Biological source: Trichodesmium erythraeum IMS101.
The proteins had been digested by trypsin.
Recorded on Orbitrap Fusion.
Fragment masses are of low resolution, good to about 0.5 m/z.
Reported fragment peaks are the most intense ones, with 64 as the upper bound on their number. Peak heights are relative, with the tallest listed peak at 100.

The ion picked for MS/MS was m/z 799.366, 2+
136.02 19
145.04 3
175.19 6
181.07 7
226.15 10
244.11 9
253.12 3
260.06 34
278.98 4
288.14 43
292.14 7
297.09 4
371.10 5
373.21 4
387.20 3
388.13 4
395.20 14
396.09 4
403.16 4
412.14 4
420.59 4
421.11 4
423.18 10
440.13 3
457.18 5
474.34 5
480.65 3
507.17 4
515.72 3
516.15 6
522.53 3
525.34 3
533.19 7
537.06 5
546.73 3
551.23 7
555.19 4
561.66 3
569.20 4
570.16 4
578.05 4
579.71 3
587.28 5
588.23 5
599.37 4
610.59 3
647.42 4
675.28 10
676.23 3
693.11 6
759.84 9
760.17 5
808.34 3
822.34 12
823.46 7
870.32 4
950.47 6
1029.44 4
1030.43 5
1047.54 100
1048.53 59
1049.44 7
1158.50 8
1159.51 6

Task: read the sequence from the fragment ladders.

With a charge of 2+, the precursor at m/z 799.366 amounts to 1596.717 Da as a neutral molecule.

For the y series, read from the C-terminus and start from water plus a proton (19.018):
y1 175.19: +156.17 = R
y2 288.14: +112.95 = L/I
y3 403.16: +115.02 = D
y4 474.34: +71.18 = A
y6 675.28: +200.94 = a gap that could be N + S
y7 822.34: +147.06 = F
y8 950.47: +128.13 = K/Q
y9 1047.54: +97.07 = P
What remains between the final y ion and the whole peptide (MH+)? 550.18 = a stretch of undetermined residues

The b series is read from the N-terminus and starts from a proton (1.007):
b2 145.04: +144.03 = a gap that could be G + S
b3 260.06: +115.02 = D
b4 423.18: +163.12 = Y
b5 551.23: +128.05 = K/Q

Sequence with mass gaps: (144.03 Da)DY(K/Q)P(K/Q)F(200.94 Da)ADLR. L stands for leucine or isoleucine, which have the same mass.

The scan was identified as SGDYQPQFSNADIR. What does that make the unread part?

SG accounts for the 144.03 gap (calc. 144.053).
SN accounts for the 200.94 gap (calc. 201.075).
Calculated mass 1596.717 Da; observed 1596.717 Da.

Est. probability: 99%
Fragment assignments: 175.19 is y1 | 288.14 is y2 | 403.16 is y3 | 474.34 is y4 | 675.28 is y6 | 822.34 is y7 | 950.47 is y8 | 1047.54 is y9 | 145.04 is b2 | 260.06 is b3 | 423.18 is b4 | 551.23 is b5 | 457.18 is y4-NH3 | 1029.44 is y9-H2O | 1030.43 is y9-NH3 | 1158.50 is y10-NH3 | 533.19 is b5-H2O | 395.20 is a4 | 136.02 is imm. Y | 676.23 is y6 isotope | 823.46 is y7 isotope | 1048.53 is y9 isotope | 1159.51 is y10-NH3 isotope